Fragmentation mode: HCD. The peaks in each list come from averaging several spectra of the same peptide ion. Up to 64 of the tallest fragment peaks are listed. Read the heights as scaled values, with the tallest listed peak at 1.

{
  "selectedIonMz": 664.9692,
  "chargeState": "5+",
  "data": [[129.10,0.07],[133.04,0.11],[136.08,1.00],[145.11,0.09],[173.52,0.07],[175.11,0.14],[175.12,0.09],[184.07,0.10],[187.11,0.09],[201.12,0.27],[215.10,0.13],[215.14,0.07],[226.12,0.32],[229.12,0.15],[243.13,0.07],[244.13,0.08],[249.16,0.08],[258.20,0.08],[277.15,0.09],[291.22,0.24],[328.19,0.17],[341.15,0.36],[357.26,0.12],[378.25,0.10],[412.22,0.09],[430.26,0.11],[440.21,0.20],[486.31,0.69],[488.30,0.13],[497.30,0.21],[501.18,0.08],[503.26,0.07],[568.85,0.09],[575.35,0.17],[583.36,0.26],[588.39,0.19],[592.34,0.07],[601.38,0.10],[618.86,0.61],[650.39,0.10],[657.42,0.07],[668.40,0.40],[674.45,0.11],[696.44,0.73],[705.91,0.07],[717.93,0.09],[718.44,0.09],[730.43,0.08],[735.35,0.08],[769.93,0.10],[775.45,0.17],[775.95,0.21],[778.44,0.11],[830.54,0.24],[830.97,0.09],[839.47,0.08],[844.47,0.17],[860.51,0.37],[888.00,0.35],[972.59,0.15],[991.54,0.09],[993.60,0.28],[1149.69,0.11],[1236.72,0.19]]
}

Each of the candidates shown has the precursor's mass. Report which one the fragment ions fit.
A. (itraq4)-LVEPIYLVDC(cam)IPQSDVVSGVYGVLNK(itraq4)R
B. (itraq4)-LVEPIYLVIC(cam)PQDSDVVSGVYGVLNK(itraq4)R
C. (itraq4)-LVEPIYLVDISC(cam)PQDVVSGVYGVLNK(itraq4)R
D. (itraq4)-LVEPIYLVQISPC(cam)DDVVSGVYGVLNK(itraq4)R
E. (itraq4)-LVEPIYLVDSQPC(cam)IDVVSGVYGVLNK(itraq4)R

Option C. Matching b and y ions: 18 for A, 18 for B, 21 for C, 18 for D and 18 for E.

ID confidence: 99%
Matched peaks: {"136.08": "Imm-Y", "696.44": "b5", "486.31": "b3", "618.86": "y10²⁺", "668.40": "y11²⁺", "341.15": "int. PQD", "888.00": "y15²⁺", "226.12": "int. PQ", "993.60": "y7", "201.12": "int. IS", "583.36": "b4", "830.54": "y6", "497.30": "y7²⁺", "775.95": "y13²⁺ 13C", "440.21": "int. PQDV", "1236.72": "y10", "328.19": "int. LVD", "775.45": "y13²⁺", "575.35": "y9²⁺", "972.59": "b7", "229.12": "int. VE", "215.10": "int. VD", "357.26": "b2", "133.04": "Imm-C(cam)", "674.45": "y4", "1149.69": "y9", "175.12": "y1", "187.11": "int. VS", "830.97": "y14-NH3²⁺", "145.11": "cleaved tag", "718.44": "y12²⁺ 13C", "717.93": "y12²⁺", "277.15": "int. IY", "839.47": "y14²⁺", "249.16": "int. IY-CO", "244.13": "int. VSG", "501.18": "int. C(cam)PQD", "258.20": "b1", "657.42": "y4-NH3", "592.34": "y15³⁺"}